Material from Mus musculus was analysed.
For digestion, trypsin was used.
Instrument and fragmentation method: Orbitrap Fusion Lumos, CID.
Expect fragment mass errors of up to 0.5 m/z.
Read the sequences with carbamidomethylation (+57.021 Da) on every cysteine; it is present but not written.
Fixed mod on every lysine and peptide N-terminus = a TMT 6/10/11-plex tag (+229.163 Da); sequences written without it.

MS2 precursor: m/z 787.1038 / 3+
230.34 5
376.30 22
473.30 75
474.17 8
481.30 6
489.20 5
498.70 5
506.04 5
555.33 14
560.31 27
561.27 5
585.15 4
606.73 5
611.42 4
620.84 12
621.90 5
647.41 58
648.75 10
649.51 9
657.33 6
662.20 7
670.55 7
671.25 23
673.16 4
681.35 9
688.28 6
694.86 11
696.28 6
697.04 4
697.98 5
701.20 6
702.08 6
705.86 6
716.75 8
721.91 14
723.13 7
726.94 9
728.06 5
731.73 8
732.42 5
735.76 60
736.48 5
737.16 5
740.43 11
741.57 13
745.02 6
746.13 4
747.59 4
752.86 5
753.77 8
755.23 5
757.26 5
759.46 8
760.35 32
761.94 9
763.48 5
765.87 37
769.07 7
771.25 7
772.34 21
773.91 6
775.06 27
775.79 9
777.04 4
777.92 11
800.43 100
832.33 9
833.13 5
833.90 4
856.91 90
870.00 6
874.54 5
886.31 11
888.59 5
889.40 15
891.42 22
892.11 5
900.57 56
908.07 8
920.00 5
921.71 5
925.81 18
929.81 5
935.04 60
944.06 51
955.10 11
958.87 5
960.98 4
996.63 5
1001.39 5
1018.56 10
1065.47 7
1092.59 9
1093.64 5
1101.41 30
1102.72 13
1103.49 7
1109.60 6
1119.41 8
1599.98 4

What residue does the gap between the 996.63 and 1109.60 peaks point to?
The gap amounts to 112.97; the matching residue is leucine or isoleucine (L/I) at residue mass 113.08.

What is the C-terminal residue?
K, that is, lysine.

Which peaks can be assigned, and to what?
376.30 [y1] | 473.30 [y2] | 647.41 [y4] | 760.35 [y5] | 889.40 [y6] | 1018.56 [y7] | 1119.41 [y8] | 731.73 [y11^2+] | 996.63 [b7] | 1109.60 [b8] | 555.33 [b8^2+] | 620.84 [b9^2+] | 671.25 [b10^2+] | 735.76 [b11^2+] | 1599.98 [b12] | 800.43 [b12^2+] | 856.91 [b13^2+] | 900.57 [b14^2+] | 944.06 [b15^2+] | 681.35 [b4-H2O] | 1092.59 [b8-NH3] | 726.94 [b11-H2O^2+] | 891.42 [b14-H2O^2+] | 935.04 [b15-H2O^2+] | 560.31 [y3 or y8^2+] | 474.17 [y2 M+1] | 1093.64 [b8-NH3 M+1]

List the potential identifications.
{"SERPPTVLMTEELSSPK": 0.99}

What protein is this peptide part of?
F-actin-uncapping protein LRRC16A (Carmil1, Q6EDY6), residues 1082 to 1098.

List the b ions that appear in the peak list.
b7, b8, b9, b10, b11, b12, b13, b14 and b15.

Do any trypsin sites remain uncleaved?
It has none.

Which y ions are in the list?
y1, y2, y4, y5, y6, y7, y8 and y11.